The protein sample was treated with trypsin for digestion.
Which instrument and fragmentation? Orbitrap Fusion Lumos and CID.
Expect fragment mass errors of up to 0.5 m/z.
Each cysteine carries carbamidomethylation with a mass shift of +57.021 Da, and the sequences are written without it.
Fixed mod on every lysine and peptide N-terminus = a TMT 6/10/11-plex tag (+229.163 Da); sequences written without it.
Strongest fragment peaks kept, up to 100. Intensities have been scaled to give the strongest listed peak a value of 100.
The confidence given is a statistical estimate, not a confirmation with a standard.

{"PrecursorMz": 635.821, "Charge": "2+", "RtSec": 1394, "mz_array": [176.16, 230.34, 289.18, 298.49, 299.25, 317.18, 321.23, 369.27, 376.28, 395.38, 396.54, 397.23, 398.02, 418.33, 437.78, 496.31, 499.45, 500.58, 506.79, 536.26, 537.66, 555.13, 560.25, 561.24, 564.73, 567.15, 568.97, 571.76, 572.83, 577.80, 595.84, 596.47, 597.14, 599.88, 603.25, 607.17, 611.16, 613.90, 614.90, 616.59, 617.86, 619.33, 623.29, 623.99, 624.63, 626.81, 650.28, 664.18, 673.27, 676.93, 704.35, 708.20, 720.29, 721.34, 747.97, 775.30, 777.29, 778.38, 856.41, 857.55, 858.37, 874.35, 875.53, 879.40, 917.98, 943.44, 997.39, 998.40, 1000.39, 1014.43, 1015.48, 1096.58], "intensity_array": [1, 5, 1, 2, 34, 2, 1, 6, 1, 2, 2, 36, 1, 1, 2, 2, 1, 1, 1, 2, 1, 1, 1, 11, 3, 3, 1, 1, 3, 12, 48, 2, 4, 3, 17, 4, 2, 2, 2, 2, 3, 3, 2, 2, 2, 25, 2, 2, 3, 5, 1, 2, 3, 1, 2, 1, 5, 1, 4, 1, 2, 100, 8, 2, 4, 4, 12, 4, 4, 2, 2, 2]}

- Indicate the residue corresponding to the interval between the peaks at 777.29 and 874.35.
  The separation is 97.06, consistent with proline (P) at residue mass 97.05.

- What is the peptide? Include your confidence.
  {"S(ph)PPLATGYR": "99%"}

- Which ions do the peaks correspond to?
  369.27: a1
397.23: b1
437.78: y8(2+)
567.15: y5
626.81: p-H2O(2+)
777.29: y7
778.38: b6-H3PO4
856.41: y8-H2O
857.55: y8-H2O+i
874.35: y8
875.53: y8+i